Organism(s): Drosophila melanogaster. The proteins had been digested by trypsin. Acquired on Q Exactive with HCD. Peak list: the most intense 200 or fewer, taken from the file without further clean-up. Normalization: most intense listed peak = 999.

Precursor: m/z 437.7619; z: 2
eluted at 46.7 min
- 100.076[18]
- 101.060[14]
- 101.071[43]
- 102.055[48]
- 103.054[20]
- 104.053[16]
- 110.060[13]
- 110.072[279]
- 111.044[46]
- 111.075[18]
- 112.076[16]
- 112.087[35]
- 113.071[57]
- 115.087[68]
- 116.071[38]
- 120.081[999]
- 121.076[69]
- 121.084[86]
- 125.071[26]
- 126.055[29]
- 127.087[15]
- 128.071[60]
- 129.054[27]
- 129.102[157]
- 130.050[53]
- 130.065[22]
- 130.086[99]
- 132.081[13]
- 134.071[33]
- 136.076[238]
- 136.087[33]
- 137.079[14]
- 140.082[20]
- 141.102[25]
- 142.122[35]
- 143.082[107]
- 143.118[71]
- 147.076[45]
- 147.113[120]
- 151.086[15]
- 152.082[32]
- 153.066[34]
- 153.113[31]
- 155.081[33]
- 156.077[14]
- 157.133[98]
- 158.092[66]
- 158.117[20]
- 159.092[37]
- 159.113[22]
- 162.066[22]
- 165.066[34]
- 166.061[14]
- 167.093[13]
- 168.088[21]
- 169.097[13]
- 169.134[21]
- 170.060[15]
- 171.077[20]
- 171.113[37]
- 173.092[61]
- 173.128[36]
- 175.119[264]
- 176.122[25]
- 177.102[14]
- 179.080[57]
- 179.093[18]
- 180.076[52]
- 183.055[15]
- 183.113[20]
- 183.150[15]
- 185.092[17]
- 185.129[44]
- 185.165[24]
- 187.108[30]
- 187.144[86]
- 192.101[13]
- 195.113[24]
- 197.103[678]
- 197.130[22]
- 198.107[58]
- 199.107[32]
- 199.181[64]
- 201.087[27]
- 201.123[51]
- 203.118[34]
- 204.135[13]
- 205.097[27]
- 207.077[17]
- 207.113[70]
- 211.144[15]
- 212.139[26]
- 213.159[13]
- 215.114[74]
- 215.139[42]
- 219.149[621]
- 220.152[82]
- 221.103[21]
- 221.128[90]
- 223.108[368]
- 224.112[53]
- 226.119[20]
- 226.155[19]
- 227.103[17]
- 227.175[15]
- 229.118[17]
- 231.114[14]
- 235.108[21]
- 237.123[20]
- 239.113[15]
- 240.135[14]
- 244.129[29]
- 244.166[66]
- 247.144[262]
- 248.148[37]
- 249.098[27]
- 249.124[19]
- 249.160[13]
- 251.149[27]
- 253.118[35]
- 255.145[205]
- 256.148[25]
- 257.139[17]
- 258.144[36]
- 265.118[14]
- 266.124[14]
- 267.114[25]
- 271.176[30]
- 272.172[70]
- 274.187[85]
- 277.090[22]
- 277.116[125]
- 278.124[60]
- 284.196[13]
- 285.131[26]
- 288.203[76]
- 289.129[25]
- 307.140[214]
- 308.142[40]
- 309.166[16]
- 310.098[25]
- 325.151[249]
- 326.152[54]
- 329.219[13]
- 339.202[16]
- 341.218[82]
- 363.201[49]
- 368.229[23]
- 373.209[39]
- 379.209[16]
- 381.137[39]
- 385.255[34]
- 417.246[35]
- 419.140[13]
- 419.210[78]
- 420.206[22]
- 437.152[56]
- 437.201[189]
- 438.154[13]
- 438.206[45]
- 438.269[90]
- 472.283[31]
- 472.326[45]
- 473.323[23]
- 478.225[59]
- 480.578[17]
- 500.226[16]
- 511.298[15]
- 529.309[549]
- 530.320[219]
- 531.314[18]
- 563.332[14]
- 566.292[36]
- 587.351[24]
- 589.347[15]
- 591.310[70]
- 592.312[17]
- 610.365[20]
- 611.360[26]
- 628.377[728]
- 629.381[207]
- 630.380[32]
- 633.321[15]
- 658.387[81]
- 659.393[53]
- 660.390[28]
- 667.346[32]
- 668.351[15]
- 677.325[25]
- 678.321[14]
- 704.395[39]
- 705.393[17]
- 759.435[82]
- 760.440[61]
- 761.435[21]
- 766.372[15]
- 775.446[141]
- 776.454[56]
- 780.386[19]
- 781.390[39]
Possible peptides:
1. VFVGSLPR | 99%
Chemical formula: C41H67N11O10; Mass error: +2.3 ppm; Bond coverage: 7 of 7; Order taken from the database: none
Interpreted peaks: imm(R-NH3) at 112.087, imm(F) at 120.081, imm(F) isotope at 121.084, y(1)-NH3 at 158.092, y(1) at 175.119, y(1) isotope at 176.122, a(2) at 219.149, a(2) isotope at 220.152, internal-VGS-H2O at 226.119, internal-GSL-H2O at 240.135, internal-VGS at 244.129, b(2) at 247.144, b(2) isotope at 248.148, y(2)-NH3 at 255.145, y(2)-NH3 isotope at 256.148, internal-GSL at 258.144, y(2) at 272.172, y(3)-NH3 at 368.229, y(3) at 385.255, y(4) at 472.283, y(5)-H2O at 511.298, y(5) at 529.309, y(6)-H2O at 610.365, y(6) at 628.377, y(6) isotope at 629.381, y(6) 2nd isotope at 630.380, y(7) at 775.446, y(7) isotope at 776.454